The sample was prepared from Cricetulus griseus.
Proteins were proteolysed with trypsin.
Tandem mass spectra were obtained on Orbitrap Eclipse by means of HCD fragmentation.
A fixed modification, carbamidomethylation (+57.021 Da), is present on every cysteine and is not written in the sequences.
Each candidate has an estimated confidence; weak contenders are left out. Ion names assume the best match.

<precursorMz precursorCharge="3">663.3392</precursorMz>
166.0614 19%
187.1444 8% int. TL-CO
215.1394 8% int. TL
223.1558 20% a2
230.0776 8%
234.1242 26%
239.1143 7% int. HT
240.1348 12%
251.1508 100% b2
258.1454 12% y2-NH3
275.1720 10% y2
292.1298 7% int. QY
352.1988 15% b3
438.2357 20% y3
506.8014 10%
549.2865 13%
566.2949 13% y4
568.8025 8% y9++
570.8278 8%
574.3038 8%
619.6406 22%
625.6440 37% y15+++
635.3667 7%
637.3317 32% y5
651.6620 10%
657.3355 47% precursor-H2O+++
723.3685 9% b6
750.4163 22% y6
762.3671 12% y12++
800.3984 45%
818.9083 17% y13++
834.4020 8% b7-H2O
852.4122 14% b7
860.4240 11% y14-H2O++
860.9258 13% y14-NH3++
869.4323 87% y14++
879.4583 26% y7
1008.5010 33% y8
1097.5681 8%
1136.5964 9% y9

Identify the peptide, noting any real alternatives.
LHTLEEEKEELAQYQK
ID confidence: very high, 99%